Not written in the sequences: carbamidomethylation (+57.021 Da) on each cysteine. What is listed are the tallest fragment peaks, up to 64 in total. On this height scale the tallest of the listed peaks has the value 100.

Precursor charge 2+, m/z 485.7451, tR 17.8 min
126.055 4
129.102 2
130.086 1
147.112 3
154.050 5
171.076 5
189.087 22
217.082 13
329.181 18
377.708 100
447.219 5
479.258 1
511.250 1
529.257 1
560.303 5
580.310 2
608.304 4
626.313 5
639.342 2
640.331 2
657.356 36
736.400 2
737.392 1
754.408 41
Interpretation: SEPPLGNEK - 0.99
Mods: none
Molecular formula: C41H67N11O16
Calculated monoisotopic mass: 969.4767 Da
Mass error: -1.1 ppm
Share of listed intensity explained: 92%
Order taken from the database: S1-E2, G6-E8
Assigned peaks: 377.708 y7 2+; 754.408 y7; 657.356 y6; 189.087 a2; 329.181 y6 2+; 217.082 b2; 560.303 y5; 447.219 y4; 608.304 int. PPLGNE; 147.112 y1; 129.102 y1-H2O; 736.400 y7-H2O; 639.342 y6-H2O; 640.331 y6-NH3; 511.250 int. PLGNE; 479.258 int. PPLGN; 130.086 y1-NH3

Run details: Experimental condition: run type: standard. Fragmented by HCD. Sample: chemically synthesised peptides.